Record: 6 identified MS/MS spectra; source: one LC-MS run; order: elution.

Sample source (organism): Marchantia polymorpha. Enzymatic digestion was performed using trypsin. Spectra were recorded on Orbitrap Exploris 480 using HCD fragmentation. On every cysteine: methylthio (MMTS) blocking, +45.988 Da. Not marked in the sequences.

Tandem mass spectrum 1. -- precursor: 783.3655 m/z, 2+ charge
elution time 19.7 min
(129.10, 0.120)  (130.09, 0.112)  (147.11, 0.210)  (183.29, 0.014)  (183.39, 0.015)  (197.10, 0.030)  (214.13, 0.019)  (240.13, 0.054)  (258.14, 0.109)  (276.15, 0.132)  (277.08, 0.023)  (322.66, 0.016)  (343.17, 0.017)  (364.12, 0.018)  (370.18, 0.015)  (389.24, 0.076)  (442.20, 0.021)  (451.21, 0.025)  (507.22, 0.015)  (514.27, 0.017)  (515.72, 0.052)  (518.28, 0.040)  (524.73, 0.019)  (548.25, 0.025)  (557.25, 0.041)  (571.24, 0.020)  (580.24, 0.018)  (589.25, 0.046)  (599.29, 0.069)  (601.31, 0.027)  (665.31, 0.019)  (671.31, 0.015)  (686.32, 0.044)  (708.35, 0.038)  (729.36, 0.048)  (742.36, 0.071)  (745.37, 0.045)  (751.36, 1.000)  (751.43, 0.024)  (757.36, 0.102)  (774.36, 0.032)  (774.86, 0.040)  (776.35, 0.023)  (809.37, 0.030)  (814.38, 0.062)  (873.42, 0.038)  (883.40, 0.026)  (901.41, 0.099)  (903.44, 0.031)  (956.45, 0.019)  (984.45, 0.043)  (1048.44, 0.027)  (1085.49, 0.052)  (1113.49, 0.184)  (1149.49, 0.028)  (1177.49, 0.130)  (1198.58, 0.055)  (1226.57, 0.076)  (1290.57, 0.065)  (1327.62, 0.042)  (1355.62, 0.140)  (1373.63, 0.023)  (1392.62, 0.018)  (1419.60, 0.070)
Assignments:
- 129.10: y1-H2O
- 130.09: y1-NH3
- 147.11: y1
- 197.10: b2-NH3
- 214.13: b2
- 258.14: y2-H2O
- 276.15: y2
- 277.08: int. M[+15.9949]E
- 343.17: b3
- 364.12: int. SM[+15.9949]E
- 370.18: b7-H2O++
- 389.24: y3
- 442.20: b9-H2O++
- 451.21: b9++
- 515.72: b10-H2O++
- 518.28: y4
- 524.73: b10++
- 548.25: y10++
- 580.24: b11-H2O++
- 589.25: b11++
- 599.29: b5
- 601.31: y5-CH4SO
- 665.31: y5
- 686.32: b6
- 729.36: a7
- 745.37: y7-CH4SO
- 751.36: parent-CH4SO++
- 757.36: b7
- 774.36: parent-H2O++
- 774.86: parent-H2O++ isotope
- 809.37: y7
- 814.38: b8
- 873.42: a9
- 883.40: b9-H2O
- 901.41: b9
- 903.44: y9-CH4SO
- 984.45: b10-CH4SO
- 1048.44: b10
- 1113.49: b11-CH4SO
- 1149.49: a11
- 1177.49: b11
- 1226.57: b12-CH4SO
- 1290.57: b12
- 1355.62: b13-CH4SO
Candidate: GREQQSAGSM[+15.9949]ELEK - very strong, 99%
Precursor mass error: +0.8 ppm; Matched intensity: 85%; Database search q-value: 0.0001; Organism: Marchantia polymorpha; Measured neutral mass: 1564.716 Da

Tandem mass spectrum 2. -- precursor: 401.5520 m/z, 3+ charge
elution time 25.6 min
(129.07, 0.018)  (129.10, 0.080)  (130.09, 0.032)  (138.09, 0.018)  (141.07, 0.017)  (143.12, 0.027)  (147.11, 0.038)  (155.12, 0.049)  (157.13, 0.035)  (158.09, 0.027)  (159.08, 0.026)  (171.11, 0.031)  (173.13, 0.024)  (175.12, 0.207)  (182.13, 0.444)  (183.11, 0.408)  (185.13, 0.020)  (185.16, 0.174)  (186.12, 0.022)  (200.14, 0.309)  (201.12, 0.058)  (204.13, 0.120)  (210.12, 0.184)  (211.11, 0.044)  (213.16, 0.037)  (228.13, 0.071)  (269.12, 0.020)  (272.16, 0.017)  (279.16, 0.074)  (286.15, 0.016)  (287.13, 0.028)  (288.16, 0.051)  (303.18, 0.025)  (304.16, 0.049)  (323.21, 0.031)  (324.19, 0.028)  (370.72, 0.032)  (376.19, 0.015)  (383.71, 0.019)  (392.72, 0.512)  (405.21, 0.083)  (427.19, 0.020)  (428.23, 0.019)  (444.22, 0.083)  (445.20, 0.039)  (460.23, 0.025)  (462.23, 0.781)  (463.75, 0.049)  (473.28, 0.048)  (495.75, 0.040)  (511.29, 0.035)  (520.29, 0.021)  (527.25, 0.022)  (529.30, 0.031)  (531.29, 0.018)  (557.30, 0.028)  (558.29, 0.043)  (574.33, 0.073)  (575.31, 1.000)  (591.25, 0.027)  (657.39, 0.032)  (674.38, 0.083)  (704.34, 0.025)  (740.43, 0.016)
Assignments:
- 129.10: y1-H2O
- 130.09: y1-NH3
- 147.11: y1
- 185.16: a2
- 186.12: y2-H2O
- 204.13: y2
- 213.16: b2
- 428.23: y8-CH4SO++
- 460.23: y8++
- 463.75: y9-CH4SO++
- 495.75: y9++
- 511.29: y5-H2O
- 529.30: y5
- 657.39: y6
- 740.43: y7-CH4SO
Candidate: VLADM[+15.9949]KEPVGK - strong, 90%
Precursor mass error: -2.9 ppm; Matched intensity: 12%; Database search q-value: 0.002; Measured neutral mass: 1201.634 Da
Likely co-fragmented peptide: QVLGTER/2 at m/z 401.72, with y1 175.12, b2 228.13, y2 304.16, y3 405.21, y4 462.23, y5 575.31, y6 674.38

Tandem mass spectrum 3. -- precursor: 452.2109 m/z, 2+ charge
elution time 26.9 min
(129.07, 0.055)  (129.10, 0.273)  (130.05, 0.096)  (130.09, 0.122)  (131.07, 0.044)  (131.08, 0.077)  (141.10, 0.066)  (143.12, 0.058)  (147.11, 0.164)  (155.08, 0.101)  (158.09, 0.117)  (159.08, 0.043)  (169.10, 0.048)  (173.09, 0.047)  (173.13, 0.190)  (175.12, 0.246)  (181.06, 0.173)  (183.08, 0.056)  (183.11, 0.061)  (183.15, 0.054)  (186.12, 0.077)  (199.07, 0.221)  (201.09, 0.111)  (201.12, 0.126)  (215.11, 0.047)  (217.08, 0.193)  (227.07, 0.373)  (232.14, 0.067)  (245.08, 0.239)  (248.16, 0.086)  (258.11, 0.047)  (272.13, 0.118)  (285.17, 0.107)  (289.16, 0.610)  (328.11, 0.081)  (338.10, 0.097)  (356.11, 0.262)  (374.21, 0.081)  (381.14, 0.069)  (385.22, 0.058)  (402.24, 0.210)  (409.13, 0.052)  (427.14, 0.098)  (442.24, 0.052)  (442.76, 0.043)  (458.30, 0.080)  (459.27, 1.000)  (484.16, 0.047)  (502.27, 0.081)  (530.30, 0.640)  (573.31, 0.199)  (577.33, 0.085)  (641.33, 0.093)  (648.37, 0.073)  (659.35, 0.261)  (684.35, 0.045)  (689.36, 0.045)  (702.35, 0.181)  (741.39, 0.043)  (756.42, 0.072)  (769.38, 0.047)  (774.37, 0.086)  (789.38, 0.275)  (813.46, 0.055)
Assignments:
- 129.07: int. AG
- 158.09: y1-NH3
- 173.09: int. EA-CO
- 175.12: y1
- 183.08: int. EA-H2O
- 201.09: int. EA
- 215.11: y2-NH3
- 217.08: a2
- 227.07: b2-H2O
- 232.14: y2
- 245.08: b2
- 258.11: int. EAG
- 272.13: y3-NH3
- 289.16: y3
- 356.11: b3-H2O
- 385.22: y4-NH3
- 402.24: y4
- 427.14: b4-H2O
- 442.24: y5-NH3
- 459.27: y5
- 484.16: b5-H2O
- 530.30: y6
- 641.33: y7-H2O
- 659.35: y7
- 774.37: y8
Candidate: EDEAGLGGR - very strong, 99%
Precursor mass error: -2.4 ppm; Matched intensity: 57%; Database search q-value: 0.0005; Organism: Marchantia polymorpha; Measured neutral mass: 902.407 Da

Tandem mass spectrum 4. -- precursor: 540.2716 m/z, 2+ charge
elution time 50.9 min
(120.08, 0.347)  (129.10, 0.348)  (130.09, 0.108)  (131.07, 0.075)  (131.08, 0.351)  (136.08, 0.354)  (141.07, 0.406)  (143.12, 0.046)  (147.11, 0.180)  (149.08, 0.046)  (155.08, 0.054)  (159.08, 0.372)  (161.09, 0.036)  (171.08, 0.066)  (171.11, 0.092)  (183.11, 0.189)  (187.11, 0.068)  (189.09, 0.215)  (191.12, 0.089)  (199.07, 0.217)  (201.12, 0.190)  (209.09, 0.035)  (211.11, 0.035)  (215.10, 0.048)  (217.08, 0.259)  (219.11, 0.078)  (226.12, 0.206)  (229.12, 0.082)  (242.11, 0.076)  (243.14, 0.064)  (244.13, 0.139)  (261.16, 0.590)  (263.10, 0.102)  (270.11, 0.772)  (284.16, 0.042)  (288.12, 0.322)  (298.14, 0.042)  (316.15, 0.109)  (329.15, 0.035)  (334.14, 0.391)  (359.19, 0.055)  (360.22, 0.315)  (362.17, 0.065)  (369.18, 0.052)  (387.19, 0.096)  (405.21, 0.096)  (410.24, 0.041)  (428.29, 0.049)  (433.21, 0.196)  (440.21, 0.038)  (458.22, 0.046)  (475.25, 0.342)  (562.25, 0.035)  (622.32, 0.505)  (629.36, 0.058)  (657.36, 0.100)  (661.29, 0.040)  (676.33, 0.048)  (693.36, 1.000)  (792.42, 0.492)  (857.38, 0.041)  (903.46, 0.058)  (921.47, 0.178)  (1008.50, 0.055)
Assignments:
- 120.08: imm F
- 129.10: y1-H2O
- 130.09: y1-NH3
- 131.08: a2
- 141.07: b2-H2O
- 143.12: int. VA-CO
- 147.11: y1
- 159.08: b2
- 171.11: int. VA
- 187.11: int. DV-CO
- 189.09: int. SE-CO
- 191.12: int. AF-CO
- 199.07: int. SE-H2O
- 201.12: int. EV-CO
- 211.11: int. EV-H2O
- 215.10: int. DV
- 217.08: int. SE
- 219.11: int. AF
- 229.12: int. EV
- 243.14: y2-H2O
- 244.13: y2-NH3
- 261.16: y2
- 263.10: int. FD
- 270.11: b3-H2O
- 288.12: b3
- 298.14: int. SEV-H2O
- 316.15: int. SEV
- 329.15: int. DVN
- 334.14: int. AFD
- 359.19: a4
- 360.22: y3
- 362.17: int. FDV
- 369.18: b4-H2O
- 387.19: b4
- 433.21: int. VAFD
- 440.21: b5-H2O
- 458.22: b5
- 475.25: y4
- 622.32: y5
- 676.33: y6-NH3
- 693.36: y6
- 792.42: y7
- 903.46: y8-H2O
- 921.47: y8
- 1008.50: y9
Candidate: ASEVAFDVNK - very strong, 99%
Precursor mass error: -0.8 ppm; Matched intensity: 85%; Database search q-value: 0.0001; Organism: Marchantia polymorpha; Measured neutral mass: 1078.529 Da

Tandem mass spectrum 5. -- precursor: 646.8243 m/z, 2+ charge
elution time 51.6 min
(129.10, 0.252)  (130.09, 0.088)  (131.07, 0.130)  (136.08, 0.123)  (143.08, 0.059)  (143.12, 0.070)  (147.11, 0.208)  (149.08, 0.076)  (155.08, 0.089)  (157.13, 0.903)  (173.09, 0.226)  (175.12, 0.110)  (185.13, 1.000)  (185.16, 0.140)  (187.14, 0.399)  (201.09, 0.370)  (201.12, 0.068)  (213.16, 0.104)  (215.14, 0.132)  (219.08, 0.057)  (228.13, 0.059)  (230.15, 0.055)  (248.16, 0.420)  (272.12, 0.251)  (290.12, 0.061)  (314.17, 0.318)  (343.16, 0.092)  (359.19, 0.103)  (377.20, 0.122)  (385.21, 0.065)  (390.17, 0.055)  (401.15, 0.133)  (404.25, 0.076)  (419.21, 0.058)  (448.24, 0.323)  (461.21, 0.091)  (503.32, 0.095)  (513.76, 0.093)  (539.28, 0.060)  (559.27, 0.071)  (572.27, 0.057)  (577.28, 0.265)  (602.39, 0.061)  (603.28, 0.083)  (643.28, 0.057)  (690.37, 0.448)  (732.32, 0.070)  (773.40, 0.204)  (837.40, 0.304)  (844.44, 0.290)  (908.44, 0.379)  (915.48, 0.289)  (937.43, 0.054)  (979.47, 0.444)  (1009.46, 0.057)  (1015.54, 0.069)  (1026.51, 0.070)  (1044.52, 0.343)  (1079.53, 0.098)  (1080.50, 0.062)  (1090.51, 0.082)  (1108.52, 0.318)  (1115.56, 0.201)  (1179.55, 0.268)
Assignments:
- 129.10: y1-H2O
- 130.09: y1-NH3
- 143.08: int. AA
- 147.11: y1
- 157.13: a2
- 173.09: int. AE-CO
- 185.13: b2
- 201.09: int. AE
- 219.08: int. AM[+15.9949]
- 230.15: y2-H2O
- 248.16: y2
- 272.12: int. AEA
- 290.12: int. AAM[+15.9949]
- 314.17: b3
- 343.16: int. AEAA
- 359.19: y3-H2O
- 377.20: y3
- 385.21: b4
- 390.17: int. M[+15.9949]LE
- 419.21: y7++
- 448.24: y4
- 461.21: int. AM[+15.9949]LE
- 539.28: b6-CH4SO
- 559.27: y5-H2O
- 577.28: y5
- 603.28: b6
- 690.37: y6
- 773.40: y7-CH4SO
- 837.40: y7
- 844.44: y8-CH4SO
- 908.44: y8
- 915.48: y9-CH4SO
- 979.47: y9
- 1044.52: y10-CH4SO
- 1090.51: y10-H2O
- 1108.52: y10
- 1115.56: y11-CH4SO
- 1179.55: y11
Candidate: IAEAAM[+15.9949]LEAETK - very strong, 99%
Precursor mass error: +0.8 ppm; Matched intensity: 78%; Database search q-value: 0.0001; Measured neutral mass: 1291.634 Da

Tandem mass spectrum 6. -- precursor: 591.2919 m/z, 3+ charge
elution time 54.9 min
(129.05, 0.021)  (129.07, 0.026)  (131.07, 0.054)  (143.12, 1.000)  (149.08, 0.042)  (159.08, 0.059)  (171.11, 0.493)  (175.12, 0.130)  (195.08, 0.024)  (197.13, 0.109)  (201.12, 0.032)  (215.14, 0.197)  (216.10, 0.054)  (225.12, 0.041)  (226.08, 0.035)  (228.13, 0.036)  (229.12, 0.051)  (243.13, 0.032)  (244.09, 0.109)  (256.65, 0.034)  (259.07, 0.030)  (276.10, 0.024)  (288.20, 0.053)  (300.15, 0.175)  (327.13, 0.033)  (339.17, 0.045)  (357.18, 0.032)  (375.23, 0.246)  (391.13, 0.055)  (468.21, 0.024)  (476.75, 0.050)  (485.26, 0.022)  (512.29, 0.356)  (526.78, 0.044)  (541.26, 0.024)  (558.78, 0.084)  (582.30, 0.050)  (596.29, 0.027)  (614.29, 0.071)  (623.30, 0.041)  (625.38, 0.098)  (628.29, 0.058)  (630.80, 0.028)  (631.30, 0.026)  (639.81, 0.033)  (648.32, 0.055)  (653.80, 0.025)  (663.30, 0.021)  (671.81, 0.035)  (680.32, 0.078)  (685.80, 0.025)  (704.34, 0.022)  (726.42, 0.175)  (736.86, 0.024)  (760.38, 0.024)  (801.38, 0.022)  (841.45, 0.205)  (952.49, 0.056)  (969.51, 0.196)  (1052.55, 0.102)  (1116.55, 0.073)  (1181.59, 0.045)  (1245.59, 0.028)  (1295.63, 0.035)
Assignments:
- 143.12: a2
- 171.11: b2
- 175.12: y1
- 197.13: int. TI-H2O
- 201.12: int. SL
- 215.14: int. TI
- 216.10: int. NE-CO
- 225.12: int. EI-H2O
- 226.08: int. NE-H2O
- 228.13: int. IN
- 229.12: int. VE
- 243.13: int. EI
- 244.09: int. NE
- 256.65: y4++
- 276.10: int. M[+15.9949]Q
- 288.20: y2
- 300.15: b3
- 339.17: int. EIN-H2O
- 357.18: int. EIN
- 375.23: y3
- 391.13: int. NEM[+15.9949]
- 476.75: y8-NH3++
- 485.26: y8++
- 512.29: y4
- 526.78: y9-CH4SO++
- 558.78: y9++
- 614.29: y10-H2O++
- 623.30: y10++
- 625.38: y5
- 648.32: y11-CH4SO++
- 671.81: y11-NH3++
- 680.32: y11++
- 726.42: y6
- 736.86: y12++
- 801.38: y13++
- 841.45: y7
- 952.49: y8-NH3
- 969.51: y8
- 1052.55: y9-CH4SO
- 1116.55: y9
- 1181.59: y10-CH4SO
- 1245.59: y10
- 1295.63: y11-CH4SO
Candidate: AVEINEM[+15.9949]QDTIHSLR - very strong, 99%
Precursor mass error: -1.8 ppm; Matched intensity: 88%; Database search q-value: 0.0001; Measured neutral mass: 1770.854 Da